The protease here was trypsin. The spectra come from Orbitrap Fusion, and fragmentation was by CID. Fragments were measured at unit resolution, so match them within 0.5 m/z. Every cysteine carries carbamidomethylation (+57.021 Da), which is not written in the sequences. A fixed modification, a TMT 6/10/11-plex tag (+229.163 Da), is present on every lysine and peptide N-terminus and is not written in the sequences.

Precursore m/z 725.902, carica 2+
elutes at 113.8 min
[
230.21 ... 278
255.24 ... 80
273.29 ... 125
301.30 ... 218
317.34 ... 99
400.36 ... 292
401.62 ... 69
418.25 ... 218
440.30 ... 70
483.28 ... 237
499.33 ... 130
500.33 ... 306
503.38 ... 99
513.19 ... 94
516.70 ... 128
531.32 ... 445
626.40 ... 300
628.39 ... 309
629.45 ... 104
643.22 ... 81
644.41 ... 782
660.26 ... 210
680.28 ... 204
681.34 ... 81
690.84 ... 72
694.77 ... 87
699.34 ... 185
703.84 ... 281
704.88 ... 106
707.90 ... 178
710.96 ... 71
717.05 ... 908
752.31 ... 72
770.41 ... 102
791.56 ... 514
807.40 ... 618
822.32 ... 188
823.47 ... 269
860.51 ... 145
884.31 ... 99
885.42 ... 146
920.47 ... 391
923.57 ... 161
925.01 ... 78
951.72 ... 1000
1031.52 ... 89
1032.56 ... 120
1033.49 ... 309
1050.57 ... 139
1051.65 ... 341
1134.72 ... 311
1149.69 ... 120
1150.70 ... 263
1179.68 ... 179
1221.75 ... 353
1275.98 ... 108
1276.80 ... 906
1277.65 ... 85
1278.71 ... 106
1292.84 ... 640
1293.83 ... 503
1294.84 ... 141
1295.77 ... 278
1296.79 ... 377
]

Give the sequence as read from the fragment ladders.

Precursor m/z = 725.902, charge = 2+, neutral mass = 1449.789 Da.

Reading from the C-terminal end, the y series starts at water plus a proton (19.018):
y? 500.33: +481.31 = a gap of unknown composition
y? 660.26: +159.93 = C(+57.02)
y? 807.40: +147.14 = F
y? 920.47: +113.07 = L/I
y? 1033.49: +113.02 = L/I
y? 1134.72: +101.23 = T
MH+ exceeds the last y ion by 316.08, corresponding to S with the terminal +229.16

b ions read from the N-terminal end; the starting point is a proton (1.007):
b1 317.34: +316.33 = S with the terminal +229.16
b2 418.25: +100.91 = T
b3 531.32: +113.07 = L/I
b4 644.41: +113.09 = L/I
b5 791.56: +147.15 = F
b? 1276.80: +485.24 = a gap, perhaps K(+229.16) + Q
(MH+ - H2O) less the final b ion: 155.99 = R

The complement of y 500.33 lies 325.33 from b 1276.80: a gap of unknown composition

Sequence with mass gaps: STLLFC[325.33]R. Leu and Ile weigh the same, so both are written L.

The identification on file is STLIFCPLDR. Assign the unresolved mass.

Gap 325.33 -> PLD (325.164)
Whole peptide: calculated 1449.785 Da, measured 1449.789.

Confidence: near certain, 99%
What each peak is: 717.05: precursor-H2O 2+; 1276.80: b9; 644.41: b4; 807.40: y6; 791.56: b5; 531.32: b3; 920.47: y7; 1134.72: y9; 1033.49: y8; 500.33: y4; 626.40: b4-H2O; 400.36: b2-H2O; 483.28: y4-NH3; 418.25: b2; 660.26: y5; 923.57: a6; 317.34: b1; 503.38: a3; 1277.65: b9 iso1